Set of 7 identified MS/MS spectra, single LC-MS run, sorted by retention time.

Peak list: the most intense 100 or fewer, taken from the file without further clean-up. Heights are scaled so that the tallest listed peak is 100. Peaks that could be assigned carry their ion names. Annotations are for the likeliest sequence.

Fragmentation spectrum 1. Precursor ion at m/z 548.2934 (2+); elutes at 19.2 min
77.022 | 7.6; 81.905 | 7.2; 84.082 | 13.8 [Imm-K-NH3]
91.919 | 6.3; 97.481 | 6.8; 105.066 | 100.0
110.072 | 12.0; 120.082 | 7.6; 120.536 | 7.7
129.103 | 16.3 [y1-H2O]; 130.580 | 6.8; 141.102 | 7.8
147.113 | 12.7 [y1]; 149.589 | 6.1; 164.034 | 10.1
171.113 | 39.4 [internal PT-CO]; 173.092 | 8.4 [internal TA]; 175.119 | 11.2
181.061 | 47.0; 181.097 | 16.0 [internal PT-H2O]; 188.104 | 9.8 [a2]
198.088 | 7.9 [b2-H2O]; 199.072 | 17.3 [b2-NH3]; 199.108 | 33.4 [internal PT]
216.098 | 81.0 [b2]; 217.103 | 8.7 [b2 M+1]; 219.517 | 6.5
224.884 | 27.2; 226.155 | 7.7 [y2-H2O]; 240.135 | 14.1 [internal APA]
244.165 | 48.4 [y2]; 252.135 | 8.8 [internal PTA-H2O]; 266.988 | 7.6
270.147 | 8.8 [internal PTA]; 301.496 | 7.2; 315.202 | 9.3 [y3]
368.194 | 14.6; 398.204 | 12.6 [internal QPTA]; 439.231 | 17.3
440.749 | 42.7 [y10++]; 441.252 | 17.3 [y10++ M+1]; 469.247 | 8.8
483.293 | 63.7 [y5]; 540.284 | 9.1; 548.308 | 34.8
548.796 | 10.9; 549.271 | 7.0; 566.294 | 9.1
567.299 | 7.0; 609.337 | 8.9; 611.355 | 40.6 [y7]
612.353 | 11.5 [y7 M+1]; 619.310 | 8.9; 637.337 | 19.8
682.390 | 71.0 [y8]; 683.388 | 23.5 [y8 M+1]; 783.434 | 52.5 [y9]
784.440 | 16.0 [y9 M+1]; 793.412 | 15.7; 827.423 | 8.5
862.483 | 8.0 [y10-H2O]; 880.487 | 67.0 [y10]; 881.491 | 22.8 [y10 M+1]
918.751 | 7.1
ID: SQPTAGAPAAPK
Conf.: 99%

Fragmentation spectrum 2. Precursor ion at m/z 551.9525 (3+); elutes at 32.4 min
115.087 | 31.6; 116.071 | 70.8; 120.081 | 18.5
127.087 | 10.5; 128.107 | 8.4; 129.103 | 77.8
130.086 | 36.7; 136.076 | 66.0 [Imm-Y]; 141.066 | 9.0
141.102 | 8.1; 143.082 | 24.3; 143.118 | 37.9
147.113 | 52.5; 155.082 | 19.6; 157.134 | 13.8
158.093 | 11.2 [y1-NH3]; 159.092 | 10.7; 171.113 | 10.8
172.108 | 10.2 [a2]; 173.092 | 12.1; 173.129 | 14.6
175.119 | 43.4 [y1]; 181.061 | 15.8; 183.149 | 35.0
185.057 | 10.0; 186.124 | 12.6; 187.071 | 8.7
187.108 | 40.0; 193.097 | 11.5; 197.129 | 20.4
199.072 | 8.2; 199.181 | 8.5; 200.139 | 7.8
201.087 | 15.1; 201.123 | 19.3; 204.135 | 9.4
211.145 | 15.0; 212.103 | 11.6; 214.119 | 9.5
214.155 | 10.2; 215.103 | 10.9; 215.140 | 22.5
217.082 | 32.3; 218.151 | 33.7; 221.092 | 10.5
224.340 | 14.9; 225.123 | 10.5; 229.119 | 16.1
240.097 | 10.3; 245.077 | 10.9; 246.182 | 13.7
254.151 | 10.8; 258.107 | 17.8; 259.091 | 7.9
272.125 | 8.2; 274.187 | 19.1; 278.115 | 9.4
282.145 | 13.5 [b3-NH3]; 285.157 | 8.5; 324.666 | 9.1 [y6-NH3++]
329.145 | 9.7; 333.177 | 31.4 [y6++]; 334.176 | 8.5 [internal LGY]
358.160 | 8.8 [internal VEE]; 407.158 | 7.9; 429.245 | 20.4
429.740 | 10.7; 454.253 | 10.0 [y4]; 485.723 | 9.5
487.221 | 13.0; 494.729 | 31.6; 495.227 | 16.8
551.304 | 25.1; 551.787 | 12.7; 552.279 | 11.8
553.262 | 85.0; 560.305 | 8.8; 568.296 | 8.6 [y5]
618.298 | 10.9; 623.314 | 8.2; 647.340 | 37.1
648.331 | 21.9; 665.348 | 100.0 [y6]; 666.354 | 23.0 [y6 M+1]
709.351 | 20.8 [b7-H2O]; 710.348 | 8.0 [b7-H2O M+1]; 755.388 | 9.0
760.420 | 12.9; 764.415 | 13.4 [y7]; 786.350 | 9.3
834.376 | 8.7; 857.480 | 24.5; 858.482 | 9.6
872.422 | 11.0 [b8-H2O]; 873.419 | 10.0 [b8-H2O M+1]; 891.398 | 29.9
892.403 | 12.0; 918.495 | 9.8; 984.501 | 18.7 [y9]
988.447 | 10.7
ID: QAVEELGYVPNHAAR
Conf.: 99%

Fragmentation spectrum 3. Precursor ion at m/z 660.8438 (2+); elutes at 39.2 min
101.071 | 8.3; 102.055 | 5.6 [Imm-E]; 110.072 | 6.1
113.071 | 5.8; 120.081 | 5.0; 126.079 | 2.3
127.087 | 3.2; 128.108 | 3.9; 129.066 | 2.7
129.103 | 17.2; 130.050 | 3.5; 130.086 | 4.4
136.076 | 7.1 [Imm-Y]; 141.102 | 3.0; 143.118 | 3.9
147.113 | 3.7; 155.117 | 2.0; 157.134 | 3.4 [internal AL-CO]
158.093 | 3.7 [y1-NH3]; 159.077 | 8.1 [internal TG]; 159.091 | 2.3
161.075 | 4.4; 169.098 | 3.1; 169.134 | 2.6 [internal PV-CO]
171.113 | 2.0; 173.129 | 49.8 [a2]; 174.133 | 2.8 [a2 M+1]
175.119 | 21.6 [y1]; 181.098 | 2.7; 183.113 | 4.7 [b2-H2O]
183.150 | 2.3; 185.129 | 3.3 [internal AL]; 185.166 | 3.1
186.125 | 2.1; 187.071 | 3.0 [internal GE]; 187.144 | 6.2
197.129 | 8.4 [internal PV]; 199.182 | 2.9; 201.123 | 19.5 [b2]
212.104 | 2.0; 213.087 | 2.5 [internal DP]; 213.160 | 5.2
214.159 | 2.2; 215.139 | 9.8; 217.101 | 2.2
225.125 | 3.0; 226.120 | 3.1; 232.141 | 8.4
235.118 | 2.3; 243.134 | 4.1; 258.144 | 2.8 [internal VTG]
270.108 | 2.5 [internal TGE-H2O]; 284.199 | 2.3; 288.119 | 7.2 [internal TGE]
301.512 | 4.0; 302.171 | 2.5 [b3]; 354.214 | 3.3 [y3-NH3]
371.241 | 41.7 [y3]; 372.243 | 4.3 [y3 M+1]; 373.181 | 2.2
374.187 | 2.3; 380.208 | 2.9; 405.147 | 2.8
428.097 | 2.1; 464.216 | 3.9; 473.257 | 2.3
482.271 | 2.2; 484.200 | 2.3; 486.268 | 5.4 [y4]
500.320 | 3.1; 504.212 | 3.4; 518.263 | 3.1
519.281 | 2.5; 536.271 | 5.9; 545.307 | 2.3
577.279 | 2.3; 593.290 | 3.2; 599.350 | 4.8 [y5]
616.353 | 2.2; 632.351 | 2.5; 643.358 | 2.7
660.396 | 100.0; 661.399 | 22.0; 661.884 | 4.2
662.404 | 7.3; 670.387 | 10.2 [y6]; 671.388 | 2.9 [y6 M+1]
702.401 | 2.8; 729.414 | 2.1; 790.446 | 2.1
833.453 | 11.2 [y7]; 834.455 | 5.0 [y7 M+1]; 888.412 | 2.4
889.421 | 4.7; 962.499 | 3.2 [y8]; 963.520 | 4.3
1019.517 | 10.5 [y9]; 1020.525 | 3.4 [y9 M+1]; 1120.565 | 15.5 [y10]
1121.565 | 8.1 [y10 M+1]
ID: TVTGEYALDPVR
Conf.: 99%

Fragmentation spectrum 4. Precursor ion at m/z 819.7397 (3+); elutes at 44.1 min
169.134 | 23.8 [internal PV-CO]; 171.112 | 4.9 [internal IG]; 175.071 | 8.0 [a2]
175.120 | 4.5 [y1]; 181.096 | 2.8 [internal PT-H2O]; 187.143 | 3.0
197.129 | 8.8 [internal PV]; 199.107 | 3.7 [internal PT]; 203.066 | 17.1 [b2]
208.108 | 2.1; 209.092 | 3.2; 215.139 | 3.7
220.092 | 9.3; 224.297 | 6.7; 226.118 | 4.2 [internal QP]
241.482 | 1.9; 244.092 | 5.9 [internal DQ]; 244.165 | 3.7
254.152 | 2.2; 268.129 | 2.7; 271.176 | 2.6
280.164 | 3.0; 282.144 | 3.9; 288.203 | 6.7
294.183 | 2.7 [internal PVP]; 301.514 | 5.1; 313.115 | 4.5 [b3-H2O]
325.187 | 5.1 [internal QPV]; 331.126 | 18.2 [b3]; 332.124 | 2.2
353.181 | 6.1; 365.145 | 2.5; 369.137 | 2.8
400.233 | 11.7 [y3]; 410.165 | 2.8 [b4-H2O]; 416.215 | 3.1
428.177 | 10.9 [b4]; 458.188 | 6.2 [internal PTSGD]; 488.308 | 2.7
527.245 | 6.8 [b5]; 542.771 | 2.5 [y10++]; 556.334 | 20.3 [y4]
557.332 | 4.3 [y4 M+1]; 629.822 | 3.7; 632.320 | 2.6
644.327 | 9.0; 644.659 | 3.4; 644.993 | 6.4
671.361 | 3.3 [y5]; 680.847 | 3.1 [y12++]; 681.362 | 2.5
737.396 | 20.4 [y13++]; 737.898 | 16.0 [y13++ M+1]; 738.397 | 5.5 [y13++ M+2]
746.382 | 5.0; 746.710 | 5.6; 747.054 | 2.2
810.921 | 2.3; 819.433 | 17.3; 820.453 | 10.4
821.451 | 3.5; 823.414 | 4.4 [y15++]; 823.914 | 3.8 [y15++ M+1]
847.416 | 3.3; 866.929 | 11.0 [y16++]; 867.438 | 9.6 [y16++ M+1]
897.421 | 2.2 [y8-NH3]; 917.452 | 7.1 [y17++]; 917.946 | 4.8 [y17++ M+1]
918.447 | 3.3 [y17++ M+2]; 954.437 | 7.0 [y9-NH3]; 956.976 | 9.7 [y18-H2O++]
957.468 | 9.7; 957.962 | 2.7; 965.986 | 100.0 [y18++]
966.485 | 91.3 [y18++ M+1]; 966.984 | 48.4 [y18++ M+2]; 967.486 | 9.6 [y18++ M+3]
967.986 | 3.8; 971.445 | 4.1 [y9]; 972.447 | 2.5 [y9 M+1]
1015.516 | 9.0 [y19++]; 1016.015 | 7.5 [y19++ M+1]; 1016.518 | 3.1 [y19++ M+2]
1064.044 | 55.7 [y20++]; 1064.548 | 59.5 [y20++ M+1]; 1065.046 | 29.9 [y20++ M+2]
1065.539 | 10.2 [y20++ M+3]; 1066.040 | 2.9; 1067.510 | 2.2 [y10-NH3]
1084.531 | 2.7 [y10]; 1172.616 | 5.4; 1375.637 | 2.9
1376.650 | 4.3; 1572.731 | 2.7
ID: SDQPVPTSGDIYLIGGGEDRPQR
Conf.: 99%

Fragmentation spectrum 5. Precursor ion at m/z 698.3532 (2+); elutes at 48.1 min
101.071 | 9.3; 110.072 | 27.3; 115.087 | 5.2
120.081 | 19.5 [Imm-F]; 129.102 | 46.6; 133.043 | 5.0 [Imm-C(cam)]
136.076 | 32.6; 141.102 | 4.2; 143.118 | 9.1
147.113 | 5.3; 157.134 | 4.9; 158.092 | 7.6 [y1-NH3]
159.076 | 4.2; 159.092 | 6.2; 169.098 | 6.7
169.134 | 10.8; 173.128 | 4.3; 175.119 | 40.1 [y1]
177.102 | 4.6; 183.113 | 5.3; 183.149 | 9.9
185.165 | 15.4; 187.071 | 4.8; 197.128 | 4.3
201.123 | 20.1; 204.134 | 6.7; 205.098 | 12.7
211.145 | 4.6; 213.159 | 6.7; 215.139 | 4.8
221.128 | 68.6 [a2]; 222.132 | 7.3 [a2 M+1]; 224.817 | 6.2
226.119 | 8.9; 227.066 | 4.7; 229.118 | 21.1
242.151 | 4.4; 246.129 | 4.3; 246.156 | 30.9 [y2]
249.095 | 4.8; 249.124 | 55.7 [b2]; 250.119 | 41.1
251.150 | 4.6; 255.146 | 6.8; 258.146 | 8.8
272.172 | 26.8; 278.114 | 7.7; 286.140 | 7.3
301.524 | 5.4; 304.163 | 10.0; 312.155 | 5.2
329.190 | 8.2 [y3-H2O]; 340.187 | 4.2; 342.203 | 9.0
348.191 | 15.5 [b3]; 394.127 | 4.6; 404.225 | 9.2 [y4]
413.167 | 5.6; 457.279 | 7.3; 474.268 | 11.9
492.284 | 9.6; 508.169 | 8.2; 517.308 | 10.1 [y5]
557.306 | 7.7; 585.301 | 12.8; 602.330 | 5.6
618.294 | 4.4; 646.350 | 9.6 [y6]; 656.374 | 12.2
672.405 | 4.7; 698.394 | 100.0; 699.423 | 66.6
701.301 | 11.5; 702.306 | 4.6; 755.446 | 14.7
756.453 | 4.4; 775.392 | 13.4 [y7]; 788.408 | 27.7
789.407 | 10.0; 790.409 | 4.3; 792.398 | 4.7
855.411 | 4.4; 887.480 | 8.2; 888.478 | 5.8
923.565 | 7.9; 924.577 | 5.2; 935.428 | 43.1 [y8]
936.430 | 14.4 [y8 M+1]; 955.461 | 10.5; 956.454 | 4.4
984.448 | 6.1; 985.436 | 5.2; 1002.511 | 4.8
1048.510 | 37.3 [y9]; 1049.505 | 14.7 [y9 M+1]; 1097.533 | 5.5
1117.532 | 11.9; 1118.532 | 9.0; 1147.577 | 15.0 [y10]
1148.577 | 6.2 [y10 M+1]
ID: TFVIC(cam)EELGTAR
Conf.: 99%

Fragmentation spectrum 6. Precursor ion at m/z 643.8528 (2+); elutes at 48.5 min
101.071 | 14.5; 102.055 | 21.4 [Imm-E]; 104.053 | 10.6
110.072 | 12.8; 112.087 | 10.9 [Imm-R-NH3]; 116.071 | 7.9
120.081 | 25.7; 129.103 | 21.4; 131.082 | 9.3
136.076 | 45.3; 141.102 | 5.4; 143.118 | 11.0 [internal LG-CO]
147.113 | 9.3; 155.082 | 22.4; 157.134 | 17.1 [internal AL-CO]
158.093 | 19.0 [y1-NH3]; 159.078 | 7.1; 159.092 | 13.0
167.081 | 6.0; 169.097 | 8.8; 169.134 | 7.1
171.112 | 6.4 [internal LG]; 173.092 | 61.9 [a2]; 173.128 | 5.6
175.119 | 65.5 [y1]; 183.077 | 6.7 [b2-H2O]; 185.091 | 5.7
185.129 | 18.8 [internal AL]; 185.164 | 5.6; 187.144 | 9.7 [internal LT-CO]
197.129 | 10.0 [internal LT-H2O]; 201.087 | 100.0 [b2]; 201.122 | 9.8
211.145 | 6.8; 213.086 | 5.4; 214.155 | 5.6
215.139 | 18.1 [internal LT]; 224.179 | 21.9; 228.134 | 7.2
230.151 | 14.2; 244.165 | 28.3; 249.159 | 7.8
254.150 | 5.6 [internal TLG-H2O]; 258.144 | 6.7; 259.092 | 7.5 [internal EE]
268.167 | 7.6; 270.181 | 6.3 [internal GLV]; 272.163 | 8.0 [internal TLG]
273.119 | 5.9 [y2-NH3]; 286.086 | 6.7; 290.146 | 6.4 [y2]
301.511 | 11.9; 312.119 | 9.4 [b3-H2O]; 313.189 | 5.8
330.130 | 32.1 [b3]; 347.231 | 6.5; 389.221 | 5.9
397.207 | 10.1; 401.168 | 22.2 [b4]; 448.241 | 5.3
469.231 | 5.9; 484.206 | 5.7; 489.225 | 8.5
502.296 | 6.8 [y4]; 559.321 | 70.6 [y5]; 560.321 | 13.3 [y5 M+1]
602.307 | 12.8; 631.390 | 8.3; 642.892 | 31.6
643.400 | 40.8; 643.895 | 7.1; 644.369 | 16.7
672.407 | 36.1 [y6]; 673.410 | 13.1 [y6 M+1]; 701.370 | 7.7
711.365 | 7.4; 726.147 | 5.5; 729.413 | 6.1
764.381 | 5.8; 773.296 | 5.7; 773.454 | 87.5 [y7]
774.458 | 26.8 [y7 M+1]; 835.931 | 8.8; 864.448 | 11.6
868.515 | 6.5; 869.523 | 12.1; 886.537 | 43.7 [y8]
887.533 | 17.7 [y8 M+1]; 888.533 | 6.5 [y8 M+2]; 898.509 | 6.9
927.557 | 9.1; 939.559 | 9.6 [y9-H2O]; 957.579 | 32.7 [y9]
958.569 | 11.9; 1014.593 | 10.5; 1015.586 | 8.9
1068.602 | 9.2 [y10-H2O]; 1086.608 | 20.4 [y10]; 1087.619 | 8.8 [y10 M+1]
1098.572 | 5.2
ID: AEEALTLGLVDR
Conf.: 99%

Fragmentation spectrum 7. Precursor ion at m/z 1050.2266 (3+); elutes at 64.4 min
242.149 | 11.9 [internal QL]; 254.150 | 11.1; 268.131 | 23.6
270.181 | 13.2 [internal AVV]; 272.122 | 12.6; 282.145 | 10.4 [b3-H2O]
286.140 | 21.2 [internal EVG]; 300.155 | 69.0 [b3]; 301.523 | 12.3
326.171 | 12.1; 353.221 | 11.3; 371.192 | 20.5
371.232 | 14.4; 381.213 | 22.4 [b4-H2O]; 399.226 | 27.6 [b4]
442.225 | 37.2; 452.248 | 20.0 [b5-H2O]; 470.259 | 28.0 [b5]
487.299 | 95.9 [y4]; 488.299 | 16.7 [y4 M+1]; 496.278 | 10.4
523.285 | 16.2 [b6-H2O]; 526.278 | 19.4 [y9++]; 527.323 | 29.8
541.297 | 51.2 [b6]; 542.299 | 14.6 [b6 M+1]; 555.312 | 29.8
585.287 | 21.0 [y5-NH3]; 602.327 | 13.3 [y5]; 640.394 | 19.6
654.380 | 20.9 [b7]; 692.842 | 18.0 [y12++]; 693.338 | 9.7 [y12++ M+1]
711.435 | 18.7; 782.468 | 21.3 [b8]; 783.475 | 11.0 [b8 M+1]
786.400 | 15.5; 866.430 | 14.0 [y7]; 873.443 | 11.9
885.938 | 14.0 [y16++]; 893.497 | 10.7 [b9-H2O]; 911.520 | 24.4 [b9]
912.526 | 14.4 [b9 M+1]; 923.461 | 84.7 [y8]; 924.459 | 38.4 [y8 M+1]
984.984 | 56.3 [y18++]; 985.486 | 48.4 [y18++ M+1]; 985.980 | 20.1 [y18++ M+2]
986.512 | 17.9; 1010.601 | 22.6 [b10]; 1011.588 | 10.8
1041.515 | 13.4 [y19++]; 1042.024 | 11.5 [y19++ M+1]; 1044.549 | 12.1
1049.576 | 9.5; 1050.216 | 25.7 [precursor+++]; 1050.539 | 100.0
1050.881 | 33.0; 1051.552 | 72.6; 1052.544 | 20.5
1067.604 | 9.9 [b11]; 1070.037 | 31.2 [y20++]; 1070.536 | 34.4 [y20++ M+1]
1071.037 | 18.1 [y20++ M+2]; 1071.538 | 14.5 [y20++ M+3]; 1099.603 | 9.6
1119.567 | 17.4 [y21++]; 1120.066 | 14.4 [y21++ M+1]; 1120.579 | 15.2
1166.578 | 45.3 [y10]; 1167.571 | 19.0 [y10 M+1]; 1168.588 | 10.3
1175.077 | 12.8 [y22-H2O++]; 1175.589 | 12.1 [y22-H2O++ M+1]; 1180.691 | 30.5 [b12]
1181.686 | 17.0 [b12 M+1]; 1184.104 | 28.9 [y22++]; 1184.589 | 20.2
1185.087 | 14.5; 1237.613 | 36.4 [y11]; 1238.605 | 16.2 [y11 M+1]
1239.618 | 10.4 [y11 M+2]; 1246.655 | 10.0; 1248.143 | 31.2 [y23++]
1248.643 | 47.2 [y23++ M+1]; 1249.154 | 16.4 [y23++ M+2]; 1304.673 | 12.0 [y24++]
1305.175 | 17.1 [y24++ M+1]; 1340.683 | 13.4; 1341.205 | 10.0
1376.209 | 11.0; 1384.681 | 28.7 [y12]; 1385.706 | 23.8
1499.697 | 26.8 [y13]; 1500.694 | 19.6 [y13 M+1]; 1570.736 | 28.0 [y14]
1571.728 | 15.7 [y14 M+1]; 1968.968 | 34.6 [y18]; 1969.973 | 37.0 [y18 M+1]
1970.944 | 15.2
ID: EAVVAALKEVGLPTSLADFADKGTYDAQLR
Conf.: 99%

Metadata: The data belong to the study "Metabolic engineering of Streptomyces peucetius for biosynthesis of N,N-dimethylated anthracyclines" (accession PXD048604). This sample is of Streptomyces peucetius subsp. caesius origin. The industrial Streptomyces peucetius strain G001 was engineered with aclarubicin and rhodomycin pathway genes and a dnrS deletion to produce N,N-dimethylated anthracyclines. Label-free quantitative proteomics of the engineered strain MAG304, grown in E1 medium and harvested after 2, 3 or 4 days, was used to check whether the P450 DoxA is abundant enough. Enzymatic digestion was performed using trypsin. MS2 spectra: HCD, acquired on Q Exactive HF.